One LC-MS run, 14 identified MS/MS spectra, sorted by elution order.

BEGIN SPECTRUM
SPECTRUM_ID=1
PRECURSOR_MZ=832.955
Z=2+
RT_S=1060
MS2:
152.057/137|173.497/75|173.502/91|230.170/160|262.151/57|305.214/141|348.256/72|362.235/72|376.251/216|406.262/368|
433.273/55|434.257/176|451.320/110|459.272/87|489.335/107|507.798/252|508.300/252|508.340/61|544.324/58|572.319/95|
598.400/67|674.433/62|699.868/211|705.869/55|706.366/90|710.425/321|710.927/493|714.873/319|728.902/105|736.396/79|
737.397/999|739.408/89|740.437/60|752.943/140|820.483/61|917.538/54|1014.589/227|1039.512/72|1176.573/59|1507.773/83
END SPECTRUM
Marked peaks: 451.320 is y(1) | 739.408 is y(3) | 1039.512 is y(6) | 1176.573 is y(7) | 376.251 is b(1) | 489.335 is b(2) | 740.437 is b(4) | 348.256 is a(1) | 598.400 is a(3) | 305.214 is cleaved tag
Possible sequences:
1. [+304.2071]-ALHNADC[+57.0215]QK[+304.2071] - probable
Residues the ladder does not order: A5-D6, C7-Q8

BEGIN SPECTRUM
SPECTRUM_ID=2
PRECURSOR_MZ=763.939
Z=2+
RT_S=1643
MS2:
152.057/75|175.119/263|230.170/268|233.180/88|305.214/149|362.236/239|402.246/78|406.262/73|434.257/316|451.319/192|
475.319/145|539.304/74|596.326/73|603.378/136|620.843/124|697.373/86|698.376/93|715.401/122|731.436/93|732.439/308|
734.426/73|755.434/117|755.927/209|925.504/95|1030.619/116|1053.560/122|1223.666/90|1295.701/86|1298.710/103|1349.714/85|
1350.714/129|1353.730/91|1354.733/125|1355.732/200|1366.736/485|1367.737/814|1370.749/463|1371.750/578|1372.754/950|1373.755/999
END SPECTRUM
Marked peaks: 175.119 is y(1) | 402.246 is y(4) | 539.304 is y(5) | 596.326 is y(6) | 697.373 is y(7) | 362.236 is b(1) | 475.319 is b(2) | 603.378 is b(3) | 731.436 is b(4) | 305.214 is cleaved tag
Possible sequences:
1. [+304.2071]-GLQQVTGHGGLR - probable
Residues the ladder does not order: G9-L11

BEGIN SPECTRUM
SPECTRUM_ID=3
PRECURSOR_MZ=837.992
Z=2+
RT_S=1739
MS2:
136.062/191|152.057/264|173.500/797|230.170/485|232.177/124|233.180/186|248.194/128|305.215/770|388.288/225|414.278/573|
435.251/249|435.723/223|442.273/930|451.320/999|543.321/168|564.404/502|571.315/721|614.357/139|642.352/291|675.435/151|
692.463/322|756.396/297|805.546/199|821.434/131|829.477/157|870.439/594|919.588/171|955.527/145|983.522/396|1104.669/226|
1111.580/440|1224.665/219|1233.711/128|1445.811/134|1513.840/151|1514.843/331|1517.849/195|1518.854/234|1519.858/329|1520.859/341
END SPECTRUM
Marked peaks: 451.320 is y(1) | 564.404 is y(2) | 692.463 is y(3) | 805.546 is y(4) | 919.588 is y(5) | 1104.669 is y(7) | 1233.711 is y(8) | 442.273 is b(1) | 571.315 is b(2) | 642.352 is b(3) | 756.396 is b(4) | 870.439 is b(5) | 435.723 is b(5)(2+) | 983.522 is b(6) | 1111.580 is b(7) | 1224.665 is b(8) | 675.435 is y(3)-NH3 | 414.278 is a(1) | 543.321 is a(2) | 614.357 is a(3) | 955.527 is a(6) | 829.477 is parent-NH3(2+) | 305.215 is cleaved tag
Possible sequences:
1. [+304.2071]-HEANNLQLK[+304.2071] - confident
Residues the ladder does not order: none

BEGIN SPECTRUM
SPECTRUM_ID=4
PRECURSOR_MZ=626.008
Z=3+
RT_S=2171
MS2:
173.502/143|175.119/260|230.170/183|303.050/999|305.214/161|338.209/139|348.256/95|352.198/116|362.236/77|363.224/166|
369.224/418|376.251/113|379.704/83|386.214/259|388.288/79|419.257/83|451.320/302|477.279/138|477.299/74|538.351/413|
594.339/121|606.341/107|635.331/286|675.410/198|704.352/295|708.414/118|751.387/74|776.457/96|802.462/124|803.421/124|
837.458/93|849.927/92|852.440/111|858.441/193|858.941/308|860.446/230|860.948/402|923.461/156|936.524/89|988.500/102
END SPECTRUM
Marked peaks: 175.119 is y(1) | 369.224 is y(3) | 363.224 is y(6)(2+) | 477.279 is y(8)(2+) | 376.251 is b(1) | 477.299 is b(2) | 606.341 is b(3) | 923.461 is b(6) | 352.198 is y(3)-NH3 | 708.414 is y(6)-NH3 | 837.458 is y(7)-NH3 | 936.524 is y(8)-NH3 | 348.256 is a(1) | 305.214 is cleaved tag
Possible sequences:
1. [+304.2071]-ATETSEVESLRPPR - confident
Residues the ladder does not order: T4-E6, V7-E8, S9-R11

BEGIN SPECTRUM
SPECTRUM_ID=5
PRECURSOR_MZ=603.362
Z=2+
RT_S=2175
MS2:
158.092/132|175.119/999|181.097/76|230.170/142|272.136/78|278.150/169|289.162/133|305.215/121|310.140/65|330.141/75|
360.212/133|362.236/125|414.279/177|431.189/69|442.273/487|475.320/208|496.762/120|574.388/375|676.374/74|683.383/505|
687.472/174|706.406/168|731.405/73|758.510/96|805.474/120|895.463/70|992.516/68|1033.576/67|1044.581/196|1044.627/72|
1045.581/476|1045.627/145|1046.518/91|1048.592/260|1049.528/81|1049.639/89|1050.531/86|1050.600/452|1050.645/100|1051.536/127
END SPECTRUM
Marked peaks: 175.119 is y(1) | 731.405 is y(7) | 362.236 is b(1) | 475.320 is b(2) | 574.388 is b(3) | 687.472 is b(4) | 758.510 is b(5) | 158.092 is y(1)-NH3 | 272.136 is y(2)-H2O | 330.141 is y(3)-NH3 | 431.189 is y(4)-NH3 | 305.215 is cleaved tag
Possible sequences:
1. [+304.2071]-GIVIATGDR - confident
Residues the ladder does not order: T6-D8

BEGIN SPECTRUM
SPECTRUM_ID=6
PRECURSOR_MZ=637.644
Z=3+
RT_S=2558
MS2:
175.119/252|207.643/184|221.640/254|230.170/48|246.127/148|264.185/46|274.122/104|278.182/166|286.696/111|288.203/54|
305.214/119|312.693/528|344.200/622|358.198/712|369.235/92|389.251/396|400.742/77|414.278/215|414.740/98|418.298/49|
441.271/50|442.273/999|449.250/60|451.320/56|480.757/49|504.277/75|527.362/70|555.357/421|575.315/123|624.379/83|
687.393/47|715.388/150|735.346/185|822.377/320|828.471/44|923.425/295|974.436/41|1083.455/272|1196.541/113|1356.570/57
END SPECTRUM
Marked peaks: 175.119 is y(1) | 288.203 is y(2) | 389.251 is y(3) | 504.277 is y(4) | 575.315 is y(5) | 735.346 is y(6) | 822.377 is y(7) | 923.425 is y(8) | 1083.455 is y(9) | 1196.541 is y(10) | 1356.570 is y(11) | 442.273 is b(1) | 221.640 is b(1)(2+) | 555.357 is b(2) | 278.182 is b(2)(2+) | 715.388 is b(3) | 358.198 is b(3)(2+) | 828.471 is b(4) | 414.740 is b(4)(2+) | 414.278 is a(1) | 527.362 is a(2) | 687.393 is a(3) | 246.127 is internal-LC[+57.0215]-CO | 274.122 is internal-LC[+57.0215] | 305.214 is cleaved tag
Possible sequences:
1. [+304.2071]-HLC[+57.0215]LC[+57.0215]TSC[+57.0215]ADTLR - confident
Residues the ladder does not order: none

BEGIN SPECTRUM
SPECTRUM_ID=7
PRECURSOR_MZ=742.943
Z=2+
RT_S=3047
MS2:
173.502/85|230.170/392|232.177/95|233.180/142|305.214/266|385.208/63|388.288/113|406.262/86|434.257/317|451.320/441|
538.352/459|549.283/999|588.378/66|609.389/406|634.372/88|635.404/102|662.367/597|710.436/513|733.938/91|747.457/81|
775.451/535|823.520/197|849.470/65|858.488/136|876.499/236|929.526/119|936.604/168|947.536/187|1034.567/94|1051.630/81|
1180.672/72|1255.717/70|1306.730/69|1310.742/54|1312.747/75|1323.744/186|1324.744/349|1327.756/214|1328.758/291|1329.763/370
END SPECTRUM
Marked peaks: 451.320 is y(1) | 538.352 is y(2) | 609.389 is y(3) | 710.436 is y(4) | 823.520 is y(5) | 936.604 is y(6) | 1051.630 is y(7) | 434.257 is b(1) | 549.283 is b(2) | 662.367 is b(3) | 775.451 is b(4) | 876.499 is b(5) | 947.536 is b(6) | 1034.567 is b(7) | 858.488 is b(5)-H2O | 929.526 is b(6)-H2O | 406.262 is a(1) | 634.372 is a(3) | 747.457 is a(4) | 733.938 is parent-H2O(2+) | 305.214 is cleaved tag
Possible sequences:
1. [+304.2071]-EDLLTASK[+304.2071] - confident
Residues the ladder does not order: none

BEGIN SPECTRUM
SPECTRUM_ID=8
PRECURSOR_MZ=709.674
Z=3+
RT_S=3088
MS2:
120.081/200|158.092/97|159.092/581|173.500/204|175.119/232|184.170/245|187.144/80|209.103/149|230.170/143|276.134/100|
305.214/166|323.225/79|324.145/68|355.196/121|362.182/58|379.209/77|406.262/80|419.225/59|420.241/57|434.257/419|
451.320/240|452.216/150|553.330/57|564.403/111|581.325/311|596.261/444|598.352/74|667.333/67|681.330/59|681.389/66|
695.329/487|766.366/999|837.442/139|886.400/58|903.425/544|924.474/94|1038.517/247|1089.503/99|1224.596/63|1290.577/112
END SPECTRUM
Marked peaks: 175.119 is y(1) | 379.209 is y(3) | 596.261 is y(5) | 695.329 is y(6) | 766.366 is y(7) | 903.425 is y(8) | 452.216 is y(8)(2+) | 1089.503 is y(9) | 1290.577 is y(11) | 434.257 is b(1) | 581.325 is b(2) | 837.442 is b(4) | 924.474 is b(5) | 1038.517 is b(6) | 1224.596 is b(7) | 681.330 is b(8)(2+) | 158.092 is y(1)-NH3 | 362.182 is y(3)-NH3 | 886.400 is y(8)-NH3 | 406.262 is a(1) | 553.330 is a(2) | 681.389 is a(3) | 209.103 is internal-HA | 276.134 is internal-FQ | 324.145 is internal-WH | 120.081 is imm(F) | 159.092 is imm(W) | 305.214 is cleaved tag
Possible sequences:
1. [+304.2071]-EFQQSNWHAVGC[+57.0215]GFR - confident
Residues the ladder does not order: G11-C12, G13-F14

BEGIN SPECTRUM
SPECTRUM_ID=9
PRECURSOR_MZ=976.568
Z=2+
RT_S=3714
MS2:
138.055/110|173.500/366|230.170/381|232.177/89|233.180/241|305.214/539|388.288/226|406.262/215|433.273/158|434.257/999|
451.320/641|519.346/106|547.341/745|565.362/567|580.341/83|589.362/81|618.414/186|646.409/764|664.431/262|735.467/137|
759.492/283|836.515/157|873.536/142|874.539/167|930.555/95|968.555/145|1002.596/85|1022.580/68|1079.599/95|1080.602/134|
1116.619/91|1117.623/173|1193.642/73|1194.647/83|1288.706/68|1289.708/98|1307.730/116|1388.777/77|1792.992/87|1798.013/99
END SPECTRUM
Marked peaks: 451.320 is y(1) | 565.362 is y(2) | 664.431 is y(3) | 735.467 is y(4) | 836.515 is y(5) | 1022.580 is y(7) | 1079.599 is y(8) | 1193.642 is y(9) | 434.257 is b(1) | 547.341 is b(2) | 646.409 is b(3) | 759.492 is b(4) | 873.536 is b(5) | 930.555 is b(6) | 1116.619 is b(8) | 1288.706 is b(10) | 1289.708 is y(10)-NH3 | 1388.777 is y(11)-NH3 | 406.262 is a(1) | 519.346 is a(2) | 618.414 is a(3) | 305.214 is cleaved tag | 1194.647 is y(9) M+1
Possible sequences:
1. [+304.2071]-ELVLNGADTAVNK[+304.2071] - confident
Residues the ladder does not order: A7-D8

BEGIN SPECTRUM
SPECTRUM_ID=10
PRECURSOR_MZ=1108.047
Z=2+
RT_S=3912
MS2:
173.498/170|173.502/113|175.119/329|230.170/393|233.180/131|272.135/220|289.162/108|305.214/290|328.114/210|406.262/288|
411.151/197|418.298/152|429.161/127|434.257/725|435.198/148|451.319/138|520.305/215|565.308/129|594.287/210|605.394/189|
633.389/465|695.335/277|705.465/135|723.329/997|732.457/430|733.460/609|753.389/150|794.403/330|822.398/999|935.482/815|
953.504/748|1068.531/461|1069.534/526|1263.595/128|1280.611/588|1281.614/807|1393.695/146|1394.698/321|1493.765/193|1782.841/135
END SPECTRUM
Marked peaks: 175.119 is y(1) | 289.162 is y(2) | 565.308 is y(4) | 753.389 is y(6) | 953.504 is y(8) | 1068.531 is y(9) | 1280.611 is y(11) | 1393.695 is y(12) | 434.257 is b(1) | 594.287 is b(2) | 723.329 is b(3) | 822.398 is b(4) | 935.482 is b(5) | 272.135 is y(2)-NH3 | 435.198 is y(3)-NH3 | 1263.595 is y(11)-NH3 | 406.262 is a(1) | 695.335 is a(3) | 794.403 is a(4) | 328.114 is internal-PDD | 429.161 is internal-PDDT | 305.214 is cleaved tag | 1069.534 is y(9) M+1 | 1281.614 is y(11) M+1
Possible sequences:
1. [+304.2071]-EC[+57.0215]EVLPDDTVSTLYNR - confident
Residues the ladder does not order: P6-D7, T9-V10, S11-T12, L13-Y14

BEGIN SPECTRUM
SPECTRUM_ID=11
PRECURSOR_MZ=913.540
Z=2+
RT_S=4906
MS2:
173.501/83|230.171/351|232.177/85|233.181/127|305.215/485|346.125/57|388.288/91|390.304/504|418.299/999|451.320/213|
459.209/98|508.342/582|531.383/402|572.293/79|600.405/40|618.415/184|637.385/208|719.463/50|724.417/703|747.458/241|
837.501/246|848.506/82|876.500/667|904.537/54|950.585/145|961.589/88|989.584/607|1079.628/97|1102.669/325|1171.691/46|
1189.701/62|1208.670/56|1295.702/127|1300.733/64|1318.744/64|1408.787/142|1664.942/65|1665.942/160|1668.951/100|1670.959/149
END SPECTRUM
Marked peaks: 451.320 is y(1) | 508.342 is y(2) | 637.385 is y(3) | 724.417 is y(4) | 837.501 is y(5) | 950.585 is y(6) | 1079.628 is y(7) | 1208.670 is y(8) | 1295.702 is y(9) | 1408.787 is y(10) | 418.299 is b(1) | 531.383 is b(2) | 618.415 is b(3) | 747.458 is b(4) | 876.500 is b(5) | 989.584 is b(6) | 1102.669 is b(7) | 1189.701 is b(8) | 1318.744 is b(9) | 600.405 is b(3)-H2O | 1171.691 is b(8)-H2O | 1300.733 is b(9)-H2O | 390.304 is a(1) | 719.463 is a(4) | 848.506 is a(5) | 961.589 is a(6) | 904.537 is parent-H2O(2+) | 346.125 is internal-SEE | 459.209 is internal-LSEE | 305.215 is cleaved tag
Possible sequences:
1. [+304.2071]-ILSEELISEGK[+304.2071] - confident
Residues the ladder does not order: none

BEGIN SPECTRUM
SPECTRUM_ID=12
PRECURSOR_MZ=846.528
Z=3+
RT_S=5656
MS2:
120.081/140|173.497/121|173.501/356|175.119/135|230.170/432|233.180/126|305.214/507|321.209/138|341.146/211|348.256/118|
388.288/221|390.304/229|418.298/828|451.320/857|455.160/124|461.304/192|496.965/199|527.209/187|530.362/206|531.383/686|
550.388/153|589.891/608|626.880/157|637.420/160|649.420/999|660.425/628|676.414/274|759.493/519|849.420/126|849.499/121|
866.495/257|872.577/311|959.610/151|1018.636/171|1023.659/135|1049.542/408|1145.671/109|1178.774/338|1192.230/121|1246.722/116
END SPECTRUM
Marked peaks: 451.320 is y(1) | 649.420 is y(3) | 1178.774 is y(5) | 589.891 is y(5)(2+) | 418.298 is b(1) | 531.383 is b(2) | 660.425 is b(3) | 759.493 is b(4) | 872.577 is b(5) | 959.610 is b(6) | 1145.671 is b(8) | 1246.722 is b(9) | 390.304 is a(1) | 530.362 is internal-PK[+304.2071] | 305.214 is cleaved tag
Possible sequences:
1. [+304.2071]-LLEVLSGETLPK[+304.2071]PTK[+304.2071] - confident
Residues the ladder does not order: G7-E8, P11-K12, P13-T14

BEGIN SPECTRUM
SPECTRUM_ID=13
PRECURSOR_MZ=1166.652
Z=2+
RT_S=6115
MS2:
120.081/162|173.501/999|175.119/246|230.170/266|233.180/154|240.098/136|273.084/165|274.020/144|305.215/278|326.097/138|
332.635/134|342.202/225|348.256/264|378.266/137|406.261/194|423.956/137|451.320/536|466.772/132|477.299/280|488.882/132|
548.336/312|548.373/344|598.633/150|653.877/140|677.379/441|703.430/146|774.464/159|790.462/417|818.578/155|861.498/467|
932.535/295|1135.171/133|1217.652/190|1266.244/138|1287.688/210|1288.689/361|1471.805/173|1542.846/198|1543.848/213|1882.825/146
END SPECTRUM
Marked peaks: 175.119 is y(1) | 1287.688 is y(13) | 1471.805 is y(15) | 1542.846 is y(16) | 406.261 is b(1) | 477.299 is b(2) | 548.336 is b(3) | 677.379 is b(4) | 790.462 is b(5) | 861.498 is b(6) | 932.535 is b(7) | 378.266 is a(1) | 305.215 is cleaved tag | 1543.848 is y(16) M+1
Possible sequences:
1. [+304.2071]-TAAELAAIAGESELAASLALR - probable
Residues the ladder does not order: A9-L20

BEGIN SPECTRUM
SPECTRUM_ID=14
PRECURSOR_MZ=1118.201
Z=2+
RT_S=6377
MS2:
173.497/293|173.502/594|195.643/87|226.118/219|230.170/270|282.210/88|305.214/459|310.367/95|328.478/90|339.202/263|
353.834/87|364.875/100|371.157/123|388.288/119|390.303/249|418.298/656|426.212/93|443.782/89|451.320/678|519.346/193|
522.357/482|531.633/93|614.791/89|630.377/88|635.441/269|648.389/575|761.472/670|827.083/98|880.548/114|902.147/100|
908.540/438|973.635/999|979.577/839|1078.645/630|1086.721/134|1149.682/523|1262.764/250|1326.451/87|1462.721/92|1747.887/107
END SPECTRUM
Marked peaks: 451.320 is y(1) | 522.357 is y(2) | 635.441 is y(3) | 973.635 is y(6) | 1086.721 is y(7) | 418.298 is b(1) | 519.346 is b(2) | 648.389 is b(3) | 761.472 is b(4) | 908.540 is b(5) | 979.577 is b(6) | 1078.645 is b(7) | 1149.682 is b(8) | 1262.764 is b(9) | 630.377 is b(3)-H2O | 390.303 is a(1) | 880.548 is a(5) | 226.118 is internal-PQ | 339.202 is internal-LPQ | 305.214 is cleaved tag
Possible sequences:
1. [+304.2071]-ITELFAVALPQLLAK[+304.2071] - confident
Residues the ladder does not order: P10-L12

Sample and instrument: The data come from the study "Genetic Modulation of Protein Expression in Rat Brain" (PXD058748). The biological source of the sample is Rattus norvegicus. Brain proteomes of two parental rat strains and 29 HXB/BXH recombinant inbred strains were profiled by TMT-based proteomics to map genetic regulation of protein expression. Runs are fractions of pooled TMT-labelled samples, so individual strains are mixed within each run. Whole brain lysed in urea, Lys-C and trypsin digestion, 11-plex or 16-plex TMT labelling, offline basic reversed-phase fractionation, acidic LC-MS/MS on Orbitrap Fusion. Recorded for this sample: material: whole brain. Proteins were proteolysed with trypsin. Instrument and fragmentation method: Orbitrap Fusion, HCD.